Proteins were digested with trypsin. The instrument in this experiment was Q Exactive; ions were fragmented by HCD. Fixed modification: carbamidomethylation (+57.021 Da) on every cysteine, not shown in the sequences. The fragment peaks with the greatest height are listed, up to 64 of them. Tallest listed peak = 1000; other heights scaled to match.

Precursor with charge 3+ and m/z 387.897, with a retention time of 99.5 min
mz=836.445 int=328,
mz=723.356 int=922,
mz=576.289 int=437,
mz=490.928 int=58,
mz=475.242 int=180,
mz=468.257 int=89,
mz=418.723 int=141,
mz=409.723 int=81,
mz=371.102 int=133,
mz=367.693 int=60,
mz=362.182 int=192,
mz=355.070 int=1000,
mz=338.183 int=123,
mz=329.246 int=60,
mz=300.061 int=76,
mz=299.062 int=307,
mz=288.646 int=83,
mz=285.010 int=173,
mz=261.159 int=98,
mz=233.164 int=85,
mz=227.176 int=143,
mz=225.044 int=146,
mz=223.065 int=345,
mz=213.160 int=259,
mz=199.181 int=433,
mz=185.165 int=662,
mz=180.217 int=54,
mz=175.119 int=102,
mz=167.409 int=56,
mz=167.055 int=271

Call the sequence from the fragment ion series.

Neutral mass 1160.669 Da (precursor m/z 387.897, 3+).

y series, C-terminal residue first, counted from water plus a proton (19.018):
y1 175.119: +156.101 = R
y2 338.183: +163.064 = Y
y3 475.242: +137.059 = H
y4 576.289: +101.047 = T
y5 723.356: +147.067 = F
y6 836.445: +113.089 = L/I
Delta (MH+ - last y): 325.23 = a gap, left open

Putting the steps together: (325.23 Da)LFTHYR. This is not a full sequence. I and L are not distinguished.

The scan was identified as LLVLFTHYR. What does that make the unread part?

LLV weighs 325.237, for the gap of 325.23.
Its calculated mass is 1160.671 Da, and the precursor gives 1160.669.

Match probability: 99%
Fragment matches:
175.119: y1+
185.165: int. LV-CO
199.181: a2+
213.160: int. LV
227.176: b2+
233.164: int. LF-CO
261.159: int. LF
288.646: y4++
338.183: y2+
362.182: y5++
409.723: y6-H2O++
418.723: y6++
468.257: y7++
475.242: y3+
576.289: y4+
723.356: y5+
836.445: y6+